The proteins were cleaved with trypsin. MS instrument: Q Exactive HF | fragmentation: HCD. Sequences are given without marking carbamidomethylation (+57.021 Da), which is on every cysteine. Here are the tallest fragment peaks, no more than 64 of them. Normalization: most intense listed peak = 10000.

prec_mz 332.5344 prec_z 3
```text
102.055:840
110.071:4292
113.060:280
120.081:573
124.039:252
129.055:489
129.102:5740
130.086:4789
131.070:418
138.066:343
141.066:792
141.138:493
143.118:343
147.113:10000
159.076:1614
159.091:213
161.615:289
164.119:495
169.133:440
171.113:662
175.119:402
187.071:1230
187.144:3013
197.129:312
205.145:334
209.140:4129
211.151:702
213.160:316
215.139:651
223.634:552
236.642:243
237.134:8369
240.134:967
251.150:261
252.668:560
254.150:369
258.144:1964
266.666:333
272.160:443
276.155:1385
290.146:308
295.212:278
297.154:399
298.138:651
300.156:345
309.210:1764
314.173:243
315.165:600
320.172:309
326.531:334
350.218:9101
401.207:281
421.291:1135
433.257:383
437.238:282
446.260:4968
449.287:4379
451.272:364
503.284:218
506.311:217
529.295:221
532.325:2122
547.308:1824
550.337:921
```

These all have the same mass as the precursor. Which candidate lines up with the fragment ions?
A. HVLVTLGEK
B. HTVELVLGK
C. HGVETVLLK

A, sequence HVLVTLGEK.

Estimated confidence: 99%
Peak labels:
- immonium E, 102.055
- immonium H, 110.071
- y(1)-H2O, 129.102
- y(1)-NH3, 130.086
- internal LG-CO, 143.118
- y(1), 147.113
- internal GE-CO, 159.076
- internal LG, 171.113
- internal GE, 187.071
- internal TL-CO, 187.144
- internal TL-H2O, 197.129
- a(2), 209.140
- internal VL, 213.160
- internal TL, 215.139
- y(4)++, 223.634
- b(2), 237.134
- internal TLG-H2O, 254.150
- y(2)-H2O, 258.144
- b(5)-H2O++, 266.666
- internal TLG, 272.160
- y(2), 276.155
- internal LGE, 300.156
- y(3)-H2O, 315.165
- precursor-H2O+++, 326.531
- b(3), 350.218
- a(4), 421.291
- y(4), 446.260
- b(4), 449.287
- y(5)-H2O, 529.295
- b(5)-H2O, 532.325
- y(5), 547.308
- b(5), 550.337